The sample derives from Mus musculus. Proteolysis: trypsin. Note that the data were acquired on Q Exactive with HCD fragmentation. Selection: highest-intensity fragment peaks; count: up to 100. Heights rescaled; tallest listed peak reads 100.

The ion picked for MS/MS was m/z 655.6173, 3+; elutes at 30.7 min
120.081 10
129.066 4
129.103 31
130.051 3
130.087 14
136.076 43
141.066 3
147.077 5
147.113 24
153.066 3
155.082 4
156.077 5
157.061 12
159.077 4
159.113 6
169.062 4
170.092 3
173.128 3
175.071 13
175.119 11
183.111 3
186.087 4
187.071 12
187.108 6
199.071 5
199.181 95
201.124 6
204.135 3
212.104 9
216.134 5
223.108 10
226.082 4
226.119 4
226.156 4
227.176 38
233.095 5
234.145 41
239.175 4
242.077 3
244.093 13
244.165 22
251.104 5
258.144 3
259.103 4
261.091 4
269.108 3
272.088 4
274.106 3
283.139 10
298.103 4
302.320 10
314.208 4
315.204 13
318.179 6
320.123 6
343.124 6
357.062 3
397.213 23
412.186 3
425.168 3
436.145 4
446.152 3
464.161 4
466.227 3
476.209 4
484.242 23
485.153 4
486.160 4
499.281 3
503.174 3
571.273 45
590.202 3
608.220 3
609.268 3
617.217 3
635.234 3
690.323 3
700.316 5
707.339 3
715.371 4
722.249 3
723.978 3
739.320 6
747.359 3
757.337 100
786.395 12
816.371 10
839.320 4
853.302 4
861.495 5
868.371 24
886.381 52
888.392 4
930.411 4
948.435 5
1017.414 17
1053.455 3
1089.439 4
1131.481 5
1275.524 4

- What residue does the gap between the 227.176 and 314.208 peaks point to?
  Measured gap 87.032 versus residue mass 87.032: a match to serine (S).

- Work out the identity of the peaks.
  [(147.113, "y(1)"), (234.145, "y(2)"), (397.213, "y(3)"), (484.242, "y(4)"), (571.273, "y(5)"), (700.316, "y(6)"), (757.337, "y(7)"), (886.381, "y(8)"), (1017.414, "y(9)"), (1275.524, "y(12)"), (227.176, "b(2)"), (314.208, "b(3)"), (747.359, "b(8)"), (948.435, "b(10)"), (129.103, "y(1)-18"), (130.087, "y(1)-17"), (216.134, "y(2)-18"), (466.227, "y(4)-18"), (739.320, "y(7)-18"), (868.371, "y(8)-18"), (816.371, "b(9)-18"), (930.411, "b(10)-18"), (199.181, "a(2)"), (147.077, "internal-SS-28"), (157.061, "internal-SS-18"), (159.077, "internal-EG-28"), (169.062, "internal-EG-18"), (173.128, "internal-IS-28"), (175.071, "internal-SS"), (183.111, "internal-IS-18"), (187.071, "internal-EG"), (201.124, "internal-IS"), (223.108, "internal-SY-28"), (233.095, "internal-ME-28"), (251.104, "internal-SY"), (259.103, "internal-GSN"), (261.091, "internal-ME"), (274.106, "internal-GES"), (425.168, "internal-SSYS"), (136.076, "Y immonium")]

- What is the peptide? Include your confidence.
  IISSSSDGSNMEGESSYSK [99%]

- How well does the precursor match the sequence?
  Since the calculated m/z is 655.6178, the error works out to -0.8 ppm.

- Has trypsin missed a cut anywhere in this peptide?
  No missed sites.